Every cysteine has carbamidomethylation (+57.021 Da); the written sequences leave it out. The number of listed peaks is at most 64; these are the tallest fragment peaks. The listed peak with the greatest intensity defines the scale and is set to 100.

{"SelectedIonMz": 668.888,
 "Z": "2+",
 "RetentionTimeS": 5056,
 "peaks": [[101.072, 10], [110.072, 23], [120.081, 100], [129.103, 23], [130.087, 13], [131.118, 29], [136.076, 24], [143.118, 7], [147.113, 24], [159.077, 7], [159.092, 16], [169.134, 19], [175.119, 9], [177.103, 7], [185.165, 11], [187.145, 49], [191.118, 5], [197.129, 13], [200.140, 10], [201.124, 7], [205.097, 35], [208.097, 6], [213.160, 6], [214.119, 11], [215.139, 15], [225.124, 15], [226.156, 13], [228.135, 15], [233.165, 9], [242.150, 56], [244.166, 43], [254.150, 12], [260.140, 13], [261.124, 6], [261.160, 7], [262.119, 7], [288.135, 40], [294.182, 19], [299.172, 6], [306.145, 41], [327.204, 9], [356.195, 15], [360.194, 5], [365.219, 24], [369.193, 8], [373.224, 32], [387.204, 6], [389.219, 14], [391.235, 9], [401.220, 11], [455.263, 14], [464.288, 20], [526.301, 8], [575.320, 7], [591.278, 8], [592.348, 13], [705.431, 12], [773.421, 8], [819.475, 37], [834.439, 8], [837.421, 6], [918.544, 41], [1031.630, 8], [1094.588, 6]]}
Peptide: FGTIVNIQVAFK (confidence 0.99)
Modified residues: none
Formula: C64H101N15O16
Theoretical neutral mass: 1335.7551 Da
Protein: RNA-binding protein 27 (RBM27, Q9P2N5)
Organism: Homo sapiens
Residues whose order the peaks leave open: F1-G2
Ions assigned: 101.072 is Imm-Q, 120.081 is Imm-F, 129.103 is y1-H2O, 130.087 is y1-NH3, 147.113 is y1, 159.077 is internal GT, 177.103 is a2, 185.165 is internal IV-CO, 187.145 is internal TI-CO, 197.129 is internal TI-H2O, 200.140 is internal NI-CO, 205.097 is b2, 213.160 is internal IV, 214.119 is internal VN, 215.139 is internal TI, 228.135 is internal NI, 242.150 is internal IQ, 288.135 is b3-H2O, 294.182 is y2, 299.172 is internal QVA, 306.145 is b3, 327.204 is internal IVN, 356.195 is internal NIQ, 365.219 is y3, 401.220 is b4-H2O, 455.263 is internal VNIQ, 464.288 is y4, 575.320 is y5-NH3, 592.348 is y5, 705.431 is y6, 819.475 is y7, 918.544 is y8, 1031.630 is y9

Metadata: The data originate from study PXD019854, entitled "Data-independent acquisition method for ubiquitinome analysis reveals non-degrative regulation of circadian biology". Sample origin: Homo sapiens. Experimental condition: strain: U2OS; material: cells; treatment: MG132 (proteasome inhibitor); dose: 10 µM; time: 4 h; medium: DMEM with 10% fetal bovine serum; extract: diGly (K-ε-GG) antibody enrichment; fraction: pool P2. The protease used was trypsin. MS instrument: Q Exactive | fragmentation: HCD.